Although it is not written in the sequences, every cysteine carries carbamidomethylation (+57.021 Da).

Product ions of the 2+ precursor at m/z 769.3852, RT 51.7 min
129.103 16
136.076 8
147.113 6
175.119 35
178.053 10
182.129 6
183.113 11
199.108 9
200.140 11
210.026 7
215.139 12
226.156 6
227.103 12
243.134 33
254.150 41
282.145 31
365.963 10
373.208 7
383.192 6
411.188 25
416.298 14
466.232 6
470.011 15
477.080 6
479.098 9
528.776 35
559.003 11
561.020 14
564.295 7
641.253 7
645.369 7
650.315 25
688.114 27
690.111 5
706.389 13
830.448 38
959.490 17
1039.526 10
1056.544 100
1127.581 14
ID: [Gln->pyro-Glu]-QGIEAPEGQNDLKR [0.99]
PTMs: cyclisation to pyroglutamate on the N-terminus | Molecular formula: C64H104N20O24 | Theoretical neutral mass: 1536.7532 Da | Matched intensity: 66% | Backbone bonds with an ion: 8 of 13
Interpreted peaks:
mz,ion
175.119,y1
199.108,int. PE-CO
215.139,int. IE-CO
227.103,int. PE
243.134,int. IE
254.150,a3
282.145,b3
383.192,a4
411.188,b4
416.298,y3
528.776,y9++
564.295,y10++
641.253,int. PEGQND
645.369,y5
830.448,y7
959.490,y8
1039.526,y9-NH3
1056.544,y9
1127.581,y10

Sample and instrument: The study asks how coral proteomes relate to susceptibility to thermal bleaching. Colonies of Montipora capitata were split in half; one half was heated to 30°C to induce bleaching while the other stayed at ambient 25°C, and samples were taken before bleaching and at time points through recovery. The sample: organism: Montipora capitata; material: coral tissue and skeletal matrix. The sample was digested using trypsin. Instrument: Q Exactive (fragmentation by HCD).